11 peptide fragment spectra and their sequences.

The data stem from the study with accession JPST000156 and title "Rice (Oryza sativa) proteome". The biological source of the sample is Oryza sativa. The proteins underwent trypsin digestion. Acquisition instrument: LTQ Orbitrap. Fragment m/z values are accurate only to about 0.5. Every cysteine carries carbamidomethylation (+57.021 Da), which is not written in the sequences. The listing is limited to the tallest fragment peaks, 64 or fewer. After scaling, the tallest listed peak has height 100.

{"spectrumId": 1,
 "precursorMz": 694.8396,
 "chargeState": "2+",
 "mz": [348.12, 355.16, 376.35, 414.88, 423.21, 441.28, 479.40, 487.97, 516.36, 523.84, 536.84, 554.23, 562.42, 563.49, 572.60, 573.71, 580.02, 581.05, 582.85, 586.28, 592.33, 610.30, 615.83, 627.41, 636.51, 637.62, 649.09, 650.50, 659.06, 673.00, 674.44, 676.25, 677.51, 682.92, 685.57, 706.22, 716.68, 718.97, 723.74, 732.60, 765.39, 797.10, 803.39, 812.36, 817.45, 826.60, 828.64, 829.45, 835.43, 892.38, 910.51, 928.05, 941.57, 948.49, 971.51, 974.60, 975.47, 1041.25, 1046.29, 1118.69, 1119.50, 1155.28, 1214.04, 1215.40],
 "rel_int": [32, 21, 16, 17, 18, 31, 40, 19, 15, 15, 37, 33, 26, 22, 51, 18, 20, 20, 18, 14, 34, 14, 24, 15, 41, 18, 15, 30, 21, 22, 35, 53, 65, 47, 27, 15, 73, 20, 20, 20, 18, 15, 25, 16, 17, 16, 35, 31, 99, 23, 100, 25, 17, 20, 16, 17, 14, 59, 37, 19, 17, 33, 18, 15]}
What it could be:
1) (-17.03)-QISEIENLMNSK, probability 99%
Assignments: [(910.51, "b8"), (835.43, "y7"), (479.40, "y4"), (592.33, "y5"), (554.23, "b5"), (348.12, "y3"), (441.28, "b4"), (892.38, "b8-H2O"), (948.49, "y8"), (582.85, "y10++"), (423.21, "b4-H2O"), (817.45, "y7-H2O"), (706.22, "y6")]

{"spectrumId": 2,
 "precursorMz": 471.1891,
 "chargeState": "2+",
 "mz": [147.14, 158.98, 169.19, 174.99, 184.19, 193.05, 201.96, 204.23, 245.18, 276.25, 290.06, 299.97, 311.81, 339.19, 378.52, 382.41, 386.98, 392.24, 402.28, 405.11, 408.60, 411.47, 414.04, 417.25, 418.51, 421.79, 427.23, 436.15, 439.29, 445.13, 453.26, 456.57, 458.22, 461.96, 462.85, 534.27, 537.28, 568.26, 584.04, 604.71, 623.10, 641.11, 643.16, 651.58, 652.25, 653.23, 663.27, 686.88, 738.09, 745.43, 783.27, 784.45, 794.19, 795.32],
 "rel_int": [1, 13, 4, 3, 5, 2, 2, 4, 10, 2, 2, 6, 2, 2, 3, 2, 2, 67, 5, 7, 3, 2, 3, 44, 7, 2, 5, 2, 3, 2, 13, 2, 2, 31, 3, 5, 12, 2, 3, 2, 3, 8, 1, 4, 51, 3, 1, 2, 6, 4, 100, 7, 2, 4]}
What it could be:
1) SAMDAM(+15.99)DGK, probability 99%
Assignments: [(783.27, "y7"), (392.24, "y7++"), (652.25, "y6"), (461.96, "precursor-H2O++"), (158.98, "b2"), (537.28, "y5"), (405.11, "b4"), (784.45, "y7 isotope"), (738.09, "b7"), (204.23, "y2"), (795.32, "b8"), (653.23, "y6 isotope"), (623.10, "b6")]

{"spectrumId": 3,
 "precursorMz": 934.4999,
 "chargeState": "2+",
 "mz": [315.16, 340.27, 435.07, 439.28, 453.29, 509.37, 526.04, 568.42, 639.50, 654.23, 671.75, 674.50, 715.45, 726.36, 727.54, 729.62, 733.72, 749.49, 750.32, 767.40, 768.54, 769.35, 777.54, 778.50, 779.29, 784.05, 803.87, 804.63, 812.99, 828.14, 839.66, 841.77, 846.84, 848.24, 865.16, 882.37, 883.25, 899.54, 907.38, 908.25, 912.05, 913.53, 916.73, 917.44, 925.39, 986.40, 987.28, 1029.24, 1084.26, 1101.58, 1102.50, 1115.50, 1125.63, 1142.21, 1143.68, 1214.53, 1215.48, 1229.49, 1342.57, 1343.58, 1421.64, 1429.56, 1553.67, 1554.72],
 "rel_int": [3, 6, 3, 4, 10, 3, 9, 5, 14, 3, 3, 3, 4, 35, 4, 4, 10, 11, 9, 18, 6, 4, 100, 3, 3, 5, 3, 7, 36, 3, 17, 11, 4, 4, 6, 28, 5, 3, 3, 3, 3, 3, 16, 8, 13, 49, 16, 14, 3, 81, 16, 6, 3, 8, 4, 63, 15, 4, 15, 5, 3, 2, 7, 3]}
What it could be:
1) WGAPNKIDFLSLSYTR, probability 99%
Assignments: [(777.54, "y13++"), (1101.58, "y9"), (1214.53, "y10"), (986.40, "y8"), (812.99, "y14++"), (726.36, "y6"), (882.37, "b8"), (767.40, "b7"), (987.28, "y8 isotope"), (1102.50, "y9 isotope"), (1215.48, "y10 isotope"), (1342.57, "y11 or b12"), (1029.24, "b9"), (639.50, "y5"), (925.39, "precursor-H2O++"), (749.49, "b7-H2O"), (841.77, "y15++"), (526.04, "b5 or y4"), (1553.67, "y13"), (768.54, "b7 isotope"), (865.16, "b8-NH3"), (883.25, "b8 isotope"), (727.54, "y6 isotope"), (439.28, "y3"), (1229.49, "b11"), (315.16, "b3"), (1554.72, "y13 isotope"), (654.23, "b6"), (1125.63, "b10-NH3"), (1429.56, "b13")]

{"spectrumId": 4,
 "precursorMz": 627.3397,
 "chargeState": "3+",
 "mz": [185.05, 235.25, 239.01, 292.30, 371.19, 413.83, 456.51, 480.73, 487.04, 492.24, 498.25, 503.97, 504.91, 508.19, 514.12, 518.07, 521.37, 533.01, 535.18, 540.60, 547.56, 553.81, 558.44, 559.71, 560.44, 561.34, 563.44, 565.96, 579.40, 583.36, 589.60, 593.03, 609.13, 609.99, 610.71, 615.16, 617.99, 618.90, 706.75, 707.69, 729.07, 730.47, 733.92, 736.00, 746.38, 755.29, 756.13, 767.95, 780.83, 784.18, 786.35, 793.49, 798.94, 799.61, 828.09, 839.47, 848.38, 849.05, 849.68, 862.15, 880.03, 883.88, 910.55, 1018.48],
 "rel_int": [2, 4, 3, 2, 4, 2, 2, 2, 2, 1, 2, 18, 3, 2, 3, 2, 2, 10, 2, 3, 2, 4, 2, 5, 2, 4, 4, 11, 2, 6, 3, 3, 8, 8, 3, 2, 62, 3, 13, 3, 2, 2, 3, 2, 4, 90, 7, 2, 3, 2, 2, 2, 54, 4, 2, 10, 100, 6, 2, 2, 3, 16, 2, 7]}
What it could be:
1) IAVSPGTEGTSSPLTLHGR, probability 99%
Assignments: [(848.38, "y17++"), (755.29, "b8 or y15++"), (798.94, "y16++"), (503.97, "y15+++"), (883.88, "y18++"), (706.75, "y14++"), (565.96, "y17+++"), (839.47, "y17-H2O++"), (533.01, "y16+++"), (583.36, "y5"), (371.19, "b4"), (563.44, "y11++"), (793.49, "y7")]

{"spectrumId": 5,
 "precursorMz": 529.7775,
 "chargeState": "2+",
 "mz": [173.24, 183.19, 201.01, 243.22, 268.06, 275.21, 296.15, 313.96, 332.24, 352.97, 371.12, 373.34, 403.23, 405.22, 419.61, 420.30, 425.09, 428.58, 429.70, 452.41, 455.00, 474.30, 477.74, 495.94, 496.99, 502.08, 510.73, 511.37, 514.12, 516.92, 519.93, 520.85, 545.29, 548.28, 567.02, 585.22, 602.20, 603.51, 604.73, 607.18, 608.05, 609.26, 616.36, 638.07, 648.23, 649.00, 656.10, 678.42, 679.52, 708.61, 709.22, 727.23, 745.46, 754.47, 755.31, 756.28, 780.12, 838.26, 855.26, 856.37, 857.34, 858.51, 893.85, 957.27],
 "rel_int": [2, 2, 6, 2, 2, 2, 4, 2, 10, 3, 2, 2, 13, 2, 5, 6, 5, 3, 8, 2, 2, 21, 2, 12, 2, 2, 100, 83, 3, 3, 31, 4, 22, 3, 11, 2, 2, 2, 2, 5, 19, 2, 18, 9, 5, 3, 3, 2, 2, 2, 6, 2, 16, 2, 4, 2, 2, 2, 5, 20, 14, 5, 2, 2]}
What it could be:
1) EAIEAAAAGGAK, probability 99%
Assignments: [(545.29, "y7"), (474.30, "y6"), (616.36, "y8"), (745.46, "y9"), (403.23, "y5"), (332.24, "y4"), (201.01, "b2"), (296.15, "b3-H2O"), (514.12, "b5"), (585.22, "b6"), (275.21, "y3")]

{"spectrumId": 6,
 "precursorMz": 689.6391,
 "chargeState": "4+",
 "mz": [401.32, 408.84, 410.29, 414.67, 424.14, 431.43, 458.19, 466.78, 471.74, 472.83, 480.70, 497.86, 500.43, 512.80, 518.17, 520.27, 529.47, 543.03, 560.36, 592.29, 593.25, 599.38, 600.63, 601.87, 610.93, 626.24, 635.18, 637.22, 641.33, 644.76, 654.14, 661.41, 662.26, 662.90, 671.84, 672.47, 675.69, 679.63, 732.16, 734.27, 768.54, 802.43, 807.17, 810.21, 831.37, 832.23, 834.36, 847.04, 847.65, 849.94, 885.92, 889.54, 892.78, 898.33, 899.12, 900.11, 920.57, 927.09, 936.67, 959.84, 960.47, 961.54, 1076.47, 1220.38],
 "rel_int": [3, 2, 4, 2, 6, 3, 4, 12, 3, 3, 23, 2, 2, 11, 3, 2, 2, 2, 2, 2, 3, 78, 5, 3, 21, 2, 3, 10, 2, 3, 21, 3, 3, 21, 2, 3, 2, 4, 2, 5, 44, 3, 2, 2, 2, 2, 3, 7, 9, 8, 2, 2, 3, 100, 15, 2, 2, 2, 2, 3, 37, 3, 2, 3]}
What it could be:
1) GGGGGIHVVLLPYPSQGHINPILQFGK, probability 90%
Assignments: [(898.33, "y16++ or y8-H2O"), (599.38, "y16+++"), (768.54, "y14++"), (960.47, "b11"), (480.70, "b11++"), (610.93, "b13++"), (512.80, "y14+++"), (637.22, "y17+++"), (847.65, "b10"), (849.94, "y15++"), (734.27, "b9"), (961.54, "b11 isotope"), (635.18, "b8"), (518.17, "b7-H2O"), (802.43, "y7"), (920.57, "b19++"), (592.29, "y5")]

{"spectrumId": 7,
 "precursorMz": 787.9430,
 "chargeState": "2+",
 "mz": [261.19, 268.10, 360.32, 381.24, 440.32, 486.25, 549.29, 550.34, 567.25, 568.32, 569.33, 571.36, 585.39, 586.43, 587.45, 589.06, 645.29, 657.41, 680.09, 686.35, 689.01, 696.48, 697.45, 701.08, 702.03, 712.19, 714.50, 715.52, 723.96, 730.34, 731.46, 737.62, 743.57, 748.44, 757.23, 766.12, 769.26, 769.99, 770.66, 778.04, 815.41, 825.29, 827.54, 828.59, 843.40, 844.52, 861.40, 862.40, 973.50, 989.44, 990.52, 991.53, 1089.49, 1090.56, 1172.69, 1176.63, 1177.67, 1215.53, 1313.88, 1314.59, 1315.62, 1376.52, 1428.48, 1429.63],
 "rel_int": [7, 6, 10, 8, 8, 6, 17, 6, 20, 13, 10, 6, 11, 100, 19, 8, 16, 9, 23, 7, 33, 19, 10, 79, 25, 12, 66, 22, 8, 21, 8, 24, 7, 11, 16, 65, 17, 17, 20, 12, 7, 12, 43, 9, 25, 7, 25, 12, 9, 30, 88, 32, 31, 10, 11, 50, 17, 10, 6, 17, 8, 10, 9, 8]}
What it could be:
1) TPSLSVYLKPEVNK, probability 99%
Assignments: [(586.43, "y5"), (990.52, "y8"), (714.50, "y6"), (1176.63, "y10"), (827.54, "y7"), (689.01, "y12++"), (991.53, "y8 isotope"), (1089.49, "y9"), (989.44, "b9"), (843.40, "b8-H2O"), (861.40, "b8"), (737.62, "y13++"), (715.52, "y6 isotope"), (730.34, "b7-H2O"), (567.25, "b6-H2O"), (587.45, "y5 isotope"), (1314.59, "b12"), (1177.67, "y10 isotope"), (645.29, "y11++"), (862.40, "b8 isotope"), (585.39, "b6"), (748.44, "b7"), (1090.56, "y9 isotope"), (360.32, "y3"), (1215.53, "b11"), (1376.52, "y12"), (973.50, "y8-NH3"), (828.59, "y7 isotope"), (589.06, "y10++"), (731.46, "b7-H2O isotope"), (1315.62, "b12 isotope"), (381.24, "b4-H2O"), (261.19, "y2"), (844.52, "b8-H2O isotope"), (268.10, "b3-H2O"), (486.25, "b5")]

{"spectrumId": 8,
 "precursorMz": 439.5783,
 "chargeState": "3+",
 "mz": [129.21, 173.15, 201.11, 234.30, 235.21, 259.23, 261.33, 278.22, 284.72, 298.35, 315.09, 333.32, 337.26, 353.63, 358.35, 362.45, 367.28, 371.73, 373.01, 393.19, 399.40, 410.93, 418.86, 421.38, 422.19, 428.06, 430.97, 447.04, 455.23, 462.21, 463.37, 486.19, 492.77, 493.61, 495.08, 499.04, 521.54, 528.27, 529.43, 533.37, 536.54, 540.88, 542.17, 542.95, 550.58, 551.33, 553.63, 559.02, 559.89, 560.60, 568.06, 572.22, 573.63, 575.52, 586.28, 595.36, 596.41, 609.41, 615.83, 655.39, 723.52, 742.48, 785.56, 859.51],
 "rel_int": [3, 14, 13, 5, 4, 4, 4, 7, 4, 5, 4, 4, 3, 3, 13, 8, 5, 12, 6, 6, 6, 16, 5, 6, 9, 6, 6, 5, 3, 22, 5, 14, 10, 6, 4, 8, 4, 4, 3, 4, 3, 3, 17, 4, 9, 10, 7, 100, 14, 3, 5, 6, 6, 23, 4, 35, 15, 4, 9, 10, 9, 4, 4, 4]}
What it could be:
1) SLKEHFLEVSK, probability 95%
2) RIPLDFLEGEK, probability 5%
The evidence is split between these peptides.
Assignments (best match): [(559.02, "y9++"), (595.36, "b5"), (575.52, "y5"), (462.21, "y4"), (542.17, "b9++"), (410.93, "y10+++"), (596.41, "b5 isotope"), (173.15, "a2"), (201.11, "b2"), (371.73, "b6++"), (492.77, "b8++"), (615.83, "y10++"), (463.37, "y4 isotope"), (298.35, "b5++"), (234.30, "y2"), (742.48, "b6"), (333.32, "y3"), (859.51, "y7")]

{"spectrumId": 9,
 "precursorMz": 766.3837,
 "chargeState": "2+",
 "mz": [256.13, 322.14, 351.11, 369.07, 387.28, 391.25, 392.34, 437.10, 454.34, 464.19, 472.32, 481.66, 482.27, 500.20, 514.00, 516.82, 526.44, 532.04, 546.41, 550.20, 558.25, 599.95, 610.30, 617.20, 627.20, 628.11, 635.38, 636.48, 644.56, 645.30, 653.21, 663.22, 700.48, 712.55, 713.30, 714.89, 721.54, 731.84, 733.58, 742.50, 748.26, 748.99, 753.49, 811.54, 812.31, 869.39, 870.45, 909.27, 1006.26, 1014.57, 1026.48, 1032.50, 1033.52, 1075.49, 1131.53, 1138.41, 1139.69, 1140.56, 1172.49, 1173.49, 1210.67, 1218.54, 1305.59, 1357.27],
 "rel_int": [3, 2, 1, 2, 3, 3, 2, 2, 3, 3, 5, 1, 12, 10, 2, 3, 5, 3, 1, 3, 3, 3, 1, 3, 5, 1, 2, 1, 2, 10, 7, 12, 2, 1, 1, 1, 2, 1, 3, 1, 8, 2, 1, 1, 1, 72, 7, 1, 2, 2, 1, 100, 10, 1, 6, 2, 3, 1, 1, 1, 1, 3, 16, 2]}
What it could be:
1) LISSVYPMDGFFR, probability 99%
Assignments: [(1032.50, "y8"), (869.39, "y7"), (1305.59, "y11"), (482.27, "b5-H2O"), (663.22, "b6"), (645.30, "b6-H2O"), (500.20, "b5"), (1033.52, "y8 isotope"), (870.45, "y7 isotope"), (653.21, "y11++"), (1131.53, "y9"), (472.32, "a5"), (526.44, "y4"), (516.82, "y8++"), (1218.54, "y10"), (635.38, "a6"), (1014.57, "y8-H2O"), (322.14, "y2")]

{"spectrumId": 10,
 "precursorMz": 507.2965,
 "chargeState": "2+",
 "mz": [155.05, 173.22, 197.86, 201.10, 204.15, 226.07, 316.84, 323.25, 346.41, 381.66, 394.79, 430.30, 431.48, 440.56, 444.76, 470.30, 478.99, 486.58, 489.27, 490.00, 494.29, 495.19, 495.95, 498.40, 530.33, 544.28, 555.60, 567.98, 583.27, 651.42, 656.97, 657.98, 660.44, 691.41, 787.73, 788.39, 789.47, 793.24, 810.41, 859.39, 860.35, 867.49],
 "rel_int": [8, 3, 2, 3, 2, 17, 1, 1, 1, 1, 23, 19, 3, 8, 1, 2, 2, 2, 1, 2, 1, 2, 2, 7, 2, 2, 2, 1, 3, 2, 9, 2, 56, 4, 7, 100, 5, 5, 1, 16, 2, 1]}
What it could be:
1) GPAPFLNIGK, probability 99%
Assignments: [(788.39, "y7"), (394.79, "y7++"), (430.30, "y8++"), (226.07, "b3"), (859.39, "y8"), (155.05, "b2"), (498.40, "precursor-H2O++"), (789.47, "y7 isotope"), (793.24, "b8-NH3"), (691.41, "y6"), (583.27, "b6"), (544.28, "y5"), (860.35, "y8 isotope"), (810.41, "b8")]

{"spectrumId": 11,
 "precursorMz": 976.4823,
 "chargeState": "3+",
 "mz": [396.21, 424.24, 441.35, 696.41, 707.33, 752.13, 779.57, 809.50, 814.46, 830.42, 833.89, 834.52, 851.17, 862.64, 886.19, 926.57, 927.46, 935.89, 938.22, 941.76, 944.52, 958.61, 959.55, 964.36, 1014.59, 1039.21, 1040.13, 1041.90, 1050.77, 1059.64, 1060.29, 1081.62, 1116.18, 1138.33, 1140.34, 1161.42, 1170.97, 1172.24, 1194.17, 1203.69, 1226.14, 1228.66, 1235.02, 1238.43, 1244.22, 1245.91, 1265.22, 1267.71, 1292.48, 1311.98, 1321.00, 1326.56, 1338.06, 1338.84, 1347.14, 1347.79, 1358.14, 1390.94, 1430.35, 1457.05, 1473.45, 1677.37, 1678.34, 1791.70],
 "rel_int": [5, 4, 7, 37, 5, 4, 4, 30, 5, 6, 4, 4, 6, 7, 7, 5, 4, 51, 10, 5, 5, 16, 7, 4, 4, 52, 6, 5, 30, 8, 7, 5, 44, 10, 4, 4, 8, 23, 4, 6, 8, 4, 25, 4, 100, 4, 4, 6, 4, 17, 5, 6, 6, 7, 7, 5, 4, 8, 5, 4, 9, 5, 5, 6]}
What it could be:
1) GLNGVPDVVECSFVQSTVTELPFFASK, probability 90%
Assignments: [(1244.22, "y22++"), (1039.21, "y9"), (935.89, "b18-H2O++"), (1116.18, "b21++"), (696.41, "y6"), (1050.77, "b20-H2O++"), (809.50, "y7"), (1235.02, "y22-H2O++"), (1311.98, "b24++"), (938.22, "y8"), (1138.33, "y10"), (1473.45, "b14"), (1059.64, "b20++"), (1390.94, "b26++"), (1326.56, "y12"), (851.17, "b9"), (1040.13, "y9 isotope"), (1238.43, "b23++"), (752.13, "b8"), (1140.34, "b11")]